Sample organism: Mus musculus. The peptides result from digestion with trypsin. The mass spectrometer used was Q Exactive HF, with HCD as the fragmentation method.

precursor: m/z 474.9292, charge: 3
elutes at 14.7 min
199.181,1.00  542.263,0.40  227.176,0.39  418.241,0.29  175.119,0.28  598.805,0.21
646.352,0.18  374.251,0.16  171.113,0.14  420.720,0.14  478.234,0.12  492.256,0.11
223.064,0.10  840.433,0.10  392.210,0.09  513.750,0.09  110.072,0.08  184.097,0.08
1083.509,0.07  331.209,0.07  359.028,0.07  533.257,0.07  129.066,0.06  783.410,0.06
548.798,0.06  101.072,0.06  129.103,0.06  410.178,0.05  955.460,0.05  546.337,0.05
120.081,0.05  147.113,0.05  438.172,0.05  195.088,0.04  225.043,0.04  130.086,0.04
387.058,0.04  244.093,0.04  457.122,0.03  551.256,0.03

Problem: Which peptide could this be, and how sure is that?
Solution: {"LLIGADGHK[+100.0160]SGVR": "almost certain, 99%"}

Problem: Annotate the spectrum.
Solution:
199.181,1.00[a2]  542.263,0.40[y10 2+]  227.176,0.39[b2]  418.241,0.29[y4]  175.119,0.28[y1]  598.805,0.21[y11 2+]
646.352,0.18[y5]  374.251,0.16[unknown]  171.113,0.14[int IG]  420.720,0.14[y7 2+]  478.234,0.12[y8 2+]  492.256,0.11[unknown]
223.064,0.10[unknown]  840.433,0.10[y7]  392.210,0.09[y6 2+]  513.750,0.09[y9 2+]  110.072,0.08[immonium H]  184.097,0.08[unknown]
1083.509,0.07[y10]  331.209,0.07[y3]  359.028,0.07[unknown]  533.257,0.07[y10-H2O 2+]  129.066,0.06[int GA]  783.410,0.06[y6]
548.798,0.06[unknown]  101.072,0.06[int GA-CO]  129.103,0.06[unknown]  410.178,0.05[unknown]  955.460,0.05[y8]  546.337,0.05[unknown]
120.081,0.05[unknown]  147.113,0.05[unknown]  438.172,0.05[unknown]  195.088,0.04[int GH]  225.043,0.04[unknown]  130.086,0.04[unknown]
387.058,0.04[unknown]  244.093,0.04[int GAD]  457.122,0.03[unknown]  551.256,0.03[unknown]

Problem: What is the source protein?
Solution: Ubiquinone biosynthesis monooxygenase COQ6, mitochondrial (Coq6, Q8R1S0), residues 211 to 223.

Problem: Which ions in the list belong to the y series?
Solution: y1, y3, y4, y5, y6, y7, y8, y9, y10 and y11.

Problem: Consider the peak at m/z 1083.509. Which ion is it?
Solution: m/z 1083.509 is identified as y10, representing the last 10 residues (GADGHKSGVR), charge 1+.